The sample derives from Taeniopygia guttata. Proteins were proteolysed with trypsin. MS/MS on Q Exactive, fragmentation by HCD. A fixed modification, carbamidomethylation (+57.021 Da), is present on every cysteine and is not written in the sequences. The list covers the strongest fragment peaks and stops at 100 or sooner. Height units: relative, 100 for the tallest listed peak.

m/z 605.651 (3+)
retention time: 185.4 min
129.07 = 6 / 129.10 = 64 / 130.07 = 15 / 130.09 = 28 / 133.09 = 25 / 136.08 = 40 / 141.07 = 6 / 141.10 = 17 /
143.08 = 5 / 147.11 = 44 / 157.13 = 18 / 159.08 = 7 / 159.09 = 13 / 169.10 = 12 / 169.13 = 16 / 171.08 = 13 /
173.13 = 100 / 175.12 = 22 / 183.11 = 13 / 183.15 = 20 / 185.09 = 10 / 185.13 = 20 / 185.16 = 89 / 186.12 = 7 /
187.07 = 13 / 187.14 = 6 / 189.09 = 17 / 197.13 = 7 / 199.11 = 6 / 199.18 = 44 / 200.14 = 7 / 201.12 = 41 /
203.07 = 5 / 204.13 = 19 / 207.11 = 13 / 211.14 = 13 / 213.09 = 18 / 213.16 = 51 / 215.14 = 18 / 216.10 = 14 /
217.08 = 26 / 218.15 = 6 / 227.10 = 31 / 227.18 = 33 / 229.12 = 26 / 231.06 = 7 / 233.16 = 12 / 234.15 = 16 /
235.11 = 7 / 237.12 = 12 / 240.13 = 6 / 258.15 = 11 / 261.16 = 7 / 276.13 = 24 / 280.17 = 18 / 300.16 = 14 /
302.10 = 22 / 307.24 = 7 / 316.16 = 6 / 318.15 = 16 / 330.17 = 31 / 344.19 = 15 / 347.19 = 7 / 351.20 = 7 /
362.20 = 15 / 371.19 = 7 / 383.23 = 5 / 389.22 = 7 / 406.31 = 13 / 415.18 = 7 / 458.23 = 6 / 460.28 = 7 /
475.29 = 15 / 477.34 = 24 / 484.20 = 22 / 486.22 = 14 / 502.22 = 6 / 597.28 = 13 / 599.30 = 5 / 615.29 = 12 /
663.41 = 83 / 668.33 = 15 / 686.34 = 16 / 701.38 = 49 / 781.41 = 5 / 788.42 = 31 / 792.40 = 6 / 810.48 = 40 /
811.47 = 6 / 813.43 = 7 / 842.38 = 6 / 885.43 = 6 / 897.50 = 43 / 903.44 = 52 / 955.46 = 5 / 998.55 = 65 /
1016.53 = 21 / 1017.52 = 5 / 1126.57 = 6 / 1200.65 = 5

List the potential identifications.
SLDDALALLDSPELQSK
Estimated confidence: 0.99

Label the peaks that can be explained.
- 129.10: y1-H2O
- 130.09: y1-NH3
- 147.11: y1
- 173.13: a2
- 183.11: b2-H2O
- 201.12: b2
- 234.15: y2
- 300.16: int. DAL
- 302.10: int. DDA
- 344.19: y3-H2O
- 351.20: y6^2
- 362.20: y3
- 371.19: int. ELQ
- 415.18: int. LDDA
- 458.23: int. ELQS
- 475.29: y4
- 484.20: b5-H2O
- 502.22: b5
- 597.28: b6-H2O
- 615.29: b6
- 668.33: b7-H2O
- 686.34: b7
- 701.38: y6
- 781.41: b8-H2O
- 788.42: y7
- 885.43: y8-H2O
- 903.44: y8
- 1016.53: y9
- 1200.65: y11

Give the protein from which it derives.
Dihydrofolate reductase (DHFR, H0Z9R7), residues 93 to 109.

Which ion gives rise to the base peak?
The peak at m/z 173.13 belongs to a2, i.e. the first 2 residues (SL), charge 1+, minus CO.